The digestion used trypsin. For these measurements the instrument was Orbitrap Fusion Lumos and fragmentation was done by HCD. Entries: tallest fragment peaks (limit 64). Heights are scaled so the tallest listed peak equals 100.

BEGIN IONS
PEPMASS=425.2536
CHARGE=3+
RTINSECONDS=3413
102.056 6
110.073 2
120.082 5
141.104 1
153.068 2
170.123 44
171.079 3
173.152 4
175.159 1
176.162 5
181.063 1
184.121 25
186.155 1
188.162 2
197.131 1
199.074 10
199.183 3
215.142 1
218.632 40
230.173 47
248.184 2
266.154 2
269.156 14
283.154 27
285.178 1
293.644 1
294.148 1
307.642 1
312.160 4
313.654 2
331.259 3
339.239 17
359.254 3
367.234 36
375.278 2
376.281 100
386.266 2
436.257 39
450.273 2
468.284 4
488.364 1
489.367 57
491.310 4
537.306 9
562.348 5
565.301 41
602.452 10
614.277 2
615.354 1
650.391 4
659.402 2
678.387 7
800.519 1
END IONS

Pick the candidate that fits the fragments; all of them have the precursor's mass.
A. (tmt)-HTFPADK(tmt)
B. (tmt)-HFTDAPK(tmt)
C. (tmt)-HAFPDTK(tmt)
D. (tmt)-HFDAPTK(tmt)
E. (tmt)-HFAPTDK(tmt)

The answer is (tmt)-HTFPADK(tmt), option A.

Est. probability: 99%
Fragment annotation:
376.281: y1
491.310: y2
562.348: y3
659.402: y4
367.234: b1
184.121: b1++
468.284: b2
615.354: b3
359.254: y1-NH3
450.273: b2-H2O
339.239: a1
110.073: Imm-H
120.082: Imm-F
230.173: cleaved tag